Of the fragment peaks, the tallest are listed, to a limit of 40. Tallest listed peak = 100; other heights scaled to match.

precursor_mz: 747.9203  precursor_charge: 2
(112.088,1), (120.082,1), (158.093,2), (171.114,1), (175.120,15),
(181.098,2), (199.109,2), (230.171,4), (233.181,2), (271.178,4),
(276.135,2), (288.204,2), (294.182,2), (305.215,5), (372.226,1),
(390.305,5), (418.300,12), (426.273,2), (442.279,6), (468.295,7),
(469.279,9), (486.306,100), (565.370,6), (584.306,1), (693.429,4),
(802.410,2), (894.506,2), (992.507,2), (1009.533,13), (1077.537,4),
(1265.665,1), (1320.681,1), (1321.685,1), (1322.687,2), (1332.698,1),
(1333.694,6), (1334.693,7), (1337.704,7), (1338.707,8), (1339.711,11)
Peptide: (+304.21)-LFQSNDPTLR (99%)
Elemental formula: C60[13C]7H108N16[15N]2O20; Monoisotopic mass: 1493.8163 Da; Precursor mass error: +6.5 ppm; Order not shown by the fragments: S4-N5, P7-T8
Peaks accounted for:
(112.088,1) = imm. R-NH3, (120.082,1) = imm. F, (158.093,2) = y1-NH3, (171.114,1) = internal PT-CO, (175.120,15) = y1,
(181.098,2) = internal PT-H2O, (199.109,2) = internal PT, (230.171,4) = unassigned, (233.181,2) = unassigned, (271.178,4) = y2-NH3,
(276.135,2) = internal FQ, (288.204,2) = y2, (294.182,2) = unassigned, (305.215,5) = whole tag, (372.226,1) = y3-NH3,
(390.305,5) = a1, (418.300,12) = b1, (426.273,2) = unassigned, (442.279,6) = unassigned, (468.295,7) = y4-H2O,
(469.279,9) = y4-NH3, (486.306,100) = y4, (565.370,6) = b2, (584.306,1) = y5-NH3, (693.429,4) = b3,
(802.410,2) = y7, (894.506,2) = b5, (992.507,2) = b6-NH3, (1009.533,13) = b6, (1077.537,4) = y9,
(1265.665,1) = unassigned, (1320.681,1) = unassigned, (1321.685,1) = unassigned, (1322.687,2) = unassigned, (1332.698,1) = unassigned,
(1333.694,6) = unassigned, (1334.693,7) = unassigned, (1337.704,7) = unassigned, (1338.707,8) = unassigned, (1339.711,11) = unassigned

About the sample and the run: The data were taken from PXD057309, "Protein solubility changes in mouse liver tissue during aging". The sample was taken from Mus musculus. Experimental condition: run type: fraction series; material: liver; fraction: 48. Digested with trypsin. Fragment spectra were generated by HCD and measured on Orbitrap Exploris 480.